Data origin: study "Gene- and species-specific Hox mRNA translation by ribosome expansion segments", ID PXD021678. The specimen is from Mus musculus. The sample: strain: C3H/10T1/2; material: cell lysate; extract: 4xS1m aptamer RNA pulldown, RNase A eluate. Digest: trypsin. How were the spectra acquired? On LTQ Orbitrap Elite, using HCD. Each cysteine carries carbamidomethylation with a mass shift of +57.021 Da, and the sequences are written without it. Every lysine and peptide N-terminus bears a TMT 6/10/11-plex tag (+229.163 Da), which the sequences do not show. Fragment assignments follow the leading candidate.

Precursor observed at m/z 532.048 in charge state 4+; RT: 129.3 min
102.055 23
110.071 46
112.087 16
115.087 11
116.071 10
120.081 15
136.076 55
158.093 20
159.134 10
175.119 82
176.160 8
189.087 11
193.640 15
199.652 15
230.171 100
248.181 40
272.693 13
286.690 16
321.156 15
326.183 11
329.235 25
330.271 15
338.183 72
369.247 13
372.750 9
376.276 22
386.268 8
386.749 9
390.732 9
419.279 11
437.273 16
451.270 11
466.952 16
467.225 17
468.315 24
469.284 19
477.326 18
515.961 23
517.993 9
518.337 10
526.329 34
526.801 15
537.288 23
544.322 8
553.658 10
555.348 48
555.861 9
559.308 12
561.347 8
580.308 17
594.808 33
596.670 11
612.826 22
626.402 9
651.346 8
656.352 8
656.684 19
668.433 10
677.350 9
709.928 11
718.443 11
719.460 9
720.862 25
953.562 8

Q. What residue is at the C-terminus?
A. Arginine (R).

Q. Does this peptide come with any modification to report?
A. No reportable modification.

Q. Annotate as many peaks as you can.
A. 175.119 [y1 +R] | 338.183 [y2 +Y] | 467.225 [y3 +E] | 580.308 [y4 +I] | 469.284 [y5(2+) +K] | 526.801 [y6(2+) +D] | 612.826 [y8(2+) +GD] | 677.350 [y9(2+) +E] | 720.862 [y10(2+) +S] | 386.268 [b1 +R] | 193.640 [b1(2+)] | 286.690 [b3(2+) +VS] | 386.749 [b5(2+) +IS] | 451.270 [b6(2+) +E] | 594.808 [b9(2+) +GDD] | 515.961 [b10(3+) +K] | 553.658 [b11(3+) +I] | 596.670 [b12(3+) +E] | 158.093 [y1-NH3] | 321.156 [y2-NH3] | 468.315 [b2-NH3] | 555.348 [b3-NH3] | 668.433 [b4-NH3] | 102.055 [E immonium] | 112.087 [R-NH3 immonium] | 136.076 [Y immonium] | 230.171 [tag ion]

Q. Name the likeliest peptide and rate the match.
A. RVSISEGDDKIEYR - 99%

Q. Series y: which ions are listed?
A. y1, y2, y3, y4, y5, y6, y8, y9 and y10.

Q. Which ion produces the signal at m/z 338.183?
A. The signal at m/z 338.183 corresponds to y2, namely the last 2 residues (YR), charge 1+.